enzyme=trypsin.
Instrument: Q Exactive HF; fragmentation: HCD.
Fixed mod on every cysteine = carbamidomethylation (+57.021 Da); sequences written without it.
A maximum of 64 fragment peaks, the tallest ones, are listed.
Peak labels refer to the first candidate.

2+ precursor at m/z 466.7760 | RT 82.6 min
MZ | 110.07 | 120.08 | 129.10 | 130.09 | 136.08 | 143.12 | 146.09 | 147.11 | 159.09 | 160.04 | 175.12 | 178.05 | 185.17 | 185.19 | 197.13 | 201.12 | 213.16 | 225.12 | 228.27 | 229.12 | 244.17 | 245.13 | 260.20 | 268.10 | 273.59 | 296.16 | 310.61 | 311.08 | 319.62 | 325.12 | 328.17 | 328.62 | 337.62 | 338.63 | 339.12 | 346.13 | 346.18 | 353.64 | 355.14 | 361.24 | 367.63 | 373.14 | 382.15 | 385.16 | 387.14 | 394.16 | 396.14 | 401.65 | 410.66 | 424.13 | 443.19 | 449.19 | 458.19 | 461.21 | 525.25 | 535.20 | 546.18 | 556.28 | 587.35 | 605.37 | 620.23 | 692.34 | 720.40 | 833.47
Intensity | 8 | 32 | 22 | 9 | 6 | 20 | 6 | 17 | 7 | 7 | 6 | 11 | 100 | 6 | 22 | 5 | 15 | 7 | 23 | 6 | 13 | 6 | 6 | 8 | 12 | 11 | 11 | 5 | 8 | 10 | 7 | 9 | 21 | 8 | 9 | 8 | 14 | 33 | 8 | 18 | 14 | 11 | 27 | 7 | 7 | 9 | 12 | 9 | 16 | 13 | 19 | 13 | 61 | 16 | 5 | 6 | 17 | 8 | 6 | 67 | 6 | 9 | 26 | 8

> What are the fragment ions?
m/z 147.11: y1
m/z 260.20: y2
m/z 361.24: y3
m/z 605.37: y5
m/z 720.40: y6
m/z 833.47: y7
m/z 213.16: b2
m/z 129.10: y1-18
m/z 130.09: y1-17
m/z 587.35: y5-18
m/z 185.17: a2
m/z 328.17: int. PFT-18
m/z 346.18: int. PFT
m/z 461.21: int. DPFT
m/z 120.08: F immonium

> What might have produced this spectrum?
1) VIDPFTIK (0.99)

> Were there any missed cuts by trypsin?
Zero missed sites.

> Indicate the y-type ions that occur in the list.
y1, y2, y3, y5, y6 and y7.

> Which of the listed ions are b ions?
b2.